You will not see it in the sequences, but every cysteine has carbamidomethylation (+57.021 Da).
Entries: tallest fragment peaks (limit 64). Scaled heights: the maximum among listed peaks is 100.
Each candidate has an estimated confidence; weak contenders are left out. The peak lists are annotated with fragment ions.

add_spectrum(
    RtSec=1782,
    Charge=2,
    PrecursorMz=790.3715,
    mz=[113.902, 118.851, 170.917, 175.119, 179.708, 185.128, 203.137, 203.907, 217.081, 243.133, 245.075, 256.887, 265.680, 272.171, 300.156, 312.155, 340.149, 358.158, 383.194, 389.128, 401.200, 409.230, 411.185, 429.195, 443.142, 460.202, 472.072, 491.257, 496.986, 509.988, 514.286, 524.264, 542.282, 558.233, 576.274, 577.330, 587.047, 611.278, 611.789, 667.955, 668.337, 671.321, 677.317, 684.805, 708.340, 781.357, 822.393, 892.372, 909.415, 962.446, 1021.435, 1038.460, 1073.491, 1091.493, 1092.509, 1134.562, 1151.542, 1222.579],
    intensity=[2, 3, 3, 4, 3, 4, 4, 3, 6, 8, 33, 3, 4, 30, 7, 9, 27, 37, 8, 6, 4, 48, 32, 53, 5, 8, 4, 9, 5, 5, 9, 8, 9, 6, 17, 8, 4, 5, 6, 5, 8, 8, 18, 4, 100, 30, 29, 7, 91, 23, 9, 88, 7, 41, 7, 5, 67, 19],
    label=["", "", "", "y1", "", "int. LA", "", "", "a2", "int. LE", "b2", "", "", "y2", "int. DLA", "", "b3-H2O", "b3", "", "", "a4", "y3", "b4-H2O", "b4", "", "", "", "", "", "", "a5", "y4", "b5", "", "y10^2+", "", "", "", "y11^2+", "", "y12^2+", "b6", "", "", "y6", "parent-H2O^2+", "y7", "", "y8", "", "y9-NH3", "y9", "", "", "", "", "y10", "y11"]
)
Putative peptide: EDLALESNPSDHPR (0.99)
Elemental formula: C65H102N20O26 | Calculated monoisotopic mass: 1578.7274 Da | Bond coverage: 11 of 13 | Measured neutral mass: 1578.728 Da | Residues whose order the peaks leave open: E1-D2, P9-S10

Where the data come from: The sample under study is from Homo sapiens. Peptides were fragmented with HCD.